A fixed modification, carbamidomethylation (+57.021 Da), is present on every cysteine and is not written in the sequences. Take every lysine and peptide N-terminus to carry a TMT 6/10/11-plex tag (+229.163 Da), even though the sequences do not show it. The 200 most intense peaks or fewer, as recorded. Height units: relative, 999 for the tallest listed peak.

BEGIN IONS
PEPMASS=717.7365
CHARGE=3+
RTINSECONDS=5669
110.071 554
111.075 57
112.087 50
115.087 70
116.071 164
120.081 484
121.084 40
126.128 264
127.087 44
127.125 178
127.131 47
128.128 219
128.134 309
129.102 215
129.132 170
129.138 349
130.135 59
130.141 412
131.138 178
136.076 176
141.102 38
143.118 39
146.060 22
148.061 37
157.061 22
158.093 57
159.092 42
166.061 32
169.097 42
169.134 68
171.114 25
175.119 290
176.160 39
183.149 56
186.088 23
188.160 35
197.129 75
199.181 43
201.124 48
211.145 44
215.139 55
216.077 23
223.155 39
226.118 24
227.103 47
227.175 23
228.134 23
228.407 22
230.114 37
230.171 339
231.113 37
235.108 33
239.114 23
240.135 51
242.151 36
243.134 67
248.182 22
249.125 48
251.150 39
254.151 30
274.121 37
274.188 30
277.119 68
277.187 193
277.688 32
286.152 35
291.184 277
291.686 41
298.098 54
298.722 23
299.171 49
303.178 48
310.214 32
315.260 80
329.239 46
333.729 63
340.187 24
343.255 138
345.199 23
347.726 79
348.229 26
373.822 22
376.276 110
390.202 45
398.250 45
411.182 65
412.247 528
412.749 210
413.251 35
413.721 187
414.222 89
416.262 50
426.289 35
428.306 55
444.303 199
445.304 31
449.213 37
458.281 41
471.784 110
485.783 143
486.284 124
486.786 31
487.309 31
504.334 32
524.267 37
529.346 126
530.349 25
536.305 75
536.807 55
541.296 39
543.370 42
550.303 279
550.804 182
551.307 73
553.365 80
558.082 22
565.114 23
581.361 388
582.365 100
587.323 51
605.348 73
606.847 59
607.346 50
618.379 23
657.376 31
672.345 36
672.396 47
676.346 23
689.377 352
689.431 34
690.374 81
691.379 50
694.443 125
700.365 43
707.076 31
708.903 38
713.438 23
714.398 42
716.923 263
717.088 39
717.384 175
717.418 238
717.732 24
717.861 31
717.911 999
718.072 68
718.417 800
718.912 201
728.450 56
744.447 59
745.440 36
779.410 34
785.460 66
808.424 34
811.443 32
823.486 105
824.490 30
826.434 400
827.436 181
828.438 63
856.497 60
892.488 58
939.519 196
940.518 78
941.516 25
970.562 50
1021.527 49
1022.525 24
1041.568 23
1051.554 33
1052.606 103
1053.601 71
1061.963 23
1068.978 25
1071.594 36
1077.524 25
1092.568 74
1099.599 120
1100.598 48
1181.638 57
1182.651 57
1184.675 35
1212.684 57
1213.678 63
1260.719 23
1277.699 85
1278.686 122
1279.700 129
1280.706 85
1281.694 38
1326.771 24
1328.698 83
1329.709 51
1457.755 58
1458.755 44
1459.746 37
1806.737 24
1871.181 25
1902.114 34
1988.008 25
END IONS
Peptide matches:
  LTHLEFELLHCLLQR, probability 0.99
Molecular formula: C95[13C]4H160N25[15N]O25S; Calculated monoisotopic mass: 2150.1873 Da; Share of listed intensity explained: 59%; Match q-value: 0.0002; Source protein: DNA-binding dual master transcriptional regulator RpaA (rpaA, Q31S42); Location: 159-173; Species: Synechococcus elongatus
Fragment ions: 175.12 -> y1 +R, 303.18 -> y2 +Q, 416.26 -> y3 +L, 529.35 -> y4 +L, 689.38 -> y5 +C, 826.43 -> y6 +H, 413.72 -> y6^2+, 939.52 -> y7 +L, 1052.61 -> y8 +L, 1181.64 -> y9 +E, 1457.76 -> y11 +EF, 343.26 -> b1 +L, 444.30 -> b2 +T, 581.36 -> b3 +H, 291.18 -> b3^2+, 694.44 -> b4 +L, 347.73 -> b4^2+, 823.49 -> b5 +E, 412.25 -> b5^2+, 970.56 -> b6 +F, 485.78 -> b6^2+, 1099.60 -> b7 +E, 550.30 -> b7^2+, 1212.68 -> b8 +L, 606.85 -> b8^2+, 158.09 -> y1-17, 286.15 -> y2-17, 398.25 -> y3-18, 672.35 -> y5-17, 426.29 -> b2-18, 541.30 -> b7-18^2+, 315.26 -> a1, 553.37 -> a3, 1071.59 -> a7, 1184.68 -> a8, 717.73 -> prec^3+, 199.18 -> int LL-28, 215.14 -> int LE-28, 223.16 -> int HL-28, 227.18 -> int LL, 239.11 -> int TH, 242.15 -> int LQ, 243.13 -> int LE, 249.13 -> int EF-28, 251.15 -> int HL, 274.12 -> int CL, 277.12 -> int EF, 298.10 -> int HC, 390.20 -> int LEF, 411.18 -> int LHC, 524.27 -> int LLHC, 110.07 -> imm H, 112.09 -> imm R-17, 120.08 -> imm F, 230.17 -> whole tag, 126.13 -> reporter, 127.13 -> reporter, 127.13 -> reporter, 128.13 -> reporter, 128.13 -> reporter, 129.13 -> reporter, 129.14 -> reporter, 130.14 -> reporter, 130.14 -> reporter, 131.14 -> reporter, 111.08 -> imm H isotope, 121.08 -> imm F isotope, 291.69 -> b3^2+ isotope, 348.23 -> b4^2+ isotope, 412.75 -> b5^2+ isotope, 413.25 -> b5^2+ 2nd isotope, 414.22 -> y6^2+ isotope, 445.30 -> b2 isotope, 486.28 -> b6^2+ isotope, 486.79 -> b6^2+ 2nd isotope, 530.35 -> y4 isotope, 550.80 -> b7^2+ isotope, 551.31 -> b7^2+ 2nd isotope, 582.37 -> b3 isotope, 607.35 -> b8^2+ isotope, 690.37 -> y5 isotope, 691.38 -> y5 2nd isotope, 824.49 -> b5 isotope, 827.44 -> y6 isotope, 828.44 -> y6 2nd isotope, 940.52 -> y7 isotope, 941.52 -> y7 2nd isotope, 1053.60 -> y8 isotope, 1100.60 -> b7 isotope, 1182.65 -> y9 isotope, 1213.68 -> b8 isotope, 1458.76 -> y11 isotope, 1459.75 -> y11 2nd isotope

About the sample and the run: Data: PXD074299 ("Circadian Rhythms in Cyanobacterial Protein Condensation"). Sampled organism(s): Synechococcus elongatus PCC 7942 = FACHB-805. Pellet and supernatant proteins chloroform-methanol extracted, trypsin digested, TMT labelled and fractionated; nano C18 Reprosil column, 180 min ACN gradient, Orbitrap Fusion Lumos DDA top20 HCD. Sample conditions: strain: PCC 7942; time: dawn; extract: soluble supernatant fraction. Peptides were produced with trypsin as the protease. Spectra were recorded on Orbitrap Fusion Lumos using HCD fragmentation.